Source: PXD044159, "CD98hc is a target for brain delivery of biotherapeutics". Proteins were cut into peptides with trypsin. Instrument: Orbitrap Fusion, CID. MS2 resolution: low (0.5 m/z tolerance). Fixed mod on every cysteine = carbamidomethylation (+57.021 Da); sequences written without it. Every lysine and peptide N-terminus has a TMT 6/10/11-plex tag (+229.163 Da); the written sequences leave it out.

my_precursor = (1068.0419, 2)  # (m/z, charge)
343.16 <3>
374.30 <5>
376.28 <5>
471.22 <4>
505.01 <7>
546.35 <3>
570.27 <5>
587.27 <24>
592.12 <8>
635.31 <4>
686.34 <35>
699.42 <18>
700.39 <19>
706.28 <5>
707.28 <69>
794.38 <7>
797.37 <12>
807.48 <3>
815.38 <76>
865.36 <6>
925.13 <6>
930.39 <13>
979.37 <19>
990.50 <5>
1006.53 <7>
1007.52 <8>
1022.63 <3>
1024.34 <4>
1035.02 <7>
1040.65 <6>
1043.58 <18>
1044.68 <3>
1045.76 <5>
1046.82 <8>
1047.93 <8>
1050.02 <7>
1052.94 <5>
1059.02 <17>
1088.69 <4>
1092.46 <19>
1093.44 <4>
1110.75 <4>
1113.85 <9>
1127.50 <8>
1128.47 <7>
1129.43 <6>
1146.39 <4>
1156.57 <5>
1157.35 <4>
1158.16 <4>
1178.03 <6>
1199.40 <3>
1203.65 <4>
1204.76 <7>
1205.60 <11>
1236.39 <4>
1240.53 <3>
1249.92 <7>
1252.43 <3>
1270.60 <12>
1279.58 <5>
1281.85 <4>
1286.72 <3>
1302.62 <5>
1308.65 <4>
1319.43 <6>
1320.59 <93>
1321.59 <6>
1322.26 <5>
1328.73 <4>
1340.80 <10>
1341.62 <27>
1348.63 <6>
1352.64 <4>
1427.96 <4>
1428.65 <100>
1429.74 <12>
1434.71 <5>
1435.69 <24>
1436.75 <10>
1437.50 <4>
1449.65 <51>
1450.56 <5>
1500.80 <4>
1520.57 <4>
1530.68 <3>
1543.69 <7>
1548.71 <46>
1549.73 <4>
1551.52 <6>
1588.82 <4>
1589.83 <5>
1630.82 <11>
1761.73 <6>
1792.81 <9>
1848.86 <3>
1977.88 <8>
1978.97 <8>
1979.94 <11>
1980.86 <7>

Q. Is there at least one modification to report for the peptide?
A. Modifications to report: none.

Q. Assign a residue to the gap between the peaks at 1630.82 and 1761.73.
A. Gap of 130.91 observed, consistent with residue mass 131.04 for methionine (M).

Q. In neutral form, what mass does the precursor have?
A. 2134.069 Da, from (m/z − 1.00728) × 2.

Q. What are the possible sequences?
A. GSMSDSANILDEVPFPAR
ID confidence: probable
Other possibilities: n/a

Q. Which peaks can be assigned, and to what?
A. [(343.16, "y3+ +PAR"), (587.27, "y5+ +PF"), (686.34, "y6+ +V"), (815.38, "y7+ +E"), (930.39, "y8+ +D"), (1043.58, "y9+ +L"), (1156.57, "y10+ +I"), (1270.60, "y11+ +N"), (1341.62, "y12+ +A"), (1428.65, "y13+ +S"), (1543.69, "y14+ +D"), (1630.82, "y15+ +S"), (1761.73, "y16+ +M"), (1848.86, "y17+ +S"), (374.30, "b2+ +GS"), (592.12, "b4+ +MS"), (707.28, "b5+ +D"), (794.38, "b6+ +S"), (865.36, "b7+ +A"), (979.37, "b8+ +N"), (1092.46, "b9+ +I"), (1205.60, "b10+ +L"), (1320.59, "b11+ +D"), (1449.65, "b12+ +E"), (1548.71, "b13+ +V"), (1792.81, "b15+ +PF"), (570.27, "y5-NH3+"), (797.37, "y7-H2O+"), (1302.62, "b11-H2O+"), (1530.68, "b13-H2O+"), (1059.02, "precursor-H2O++"), (1044.68, "y9+ isotope"), (1093.44, "b9+ isotope"), (1321.59, "b11+ isotope"), (1429.74, "y13+ isotope"), (1450.56, "b12+ isotope"), (1549.73, "b13+ isotope")]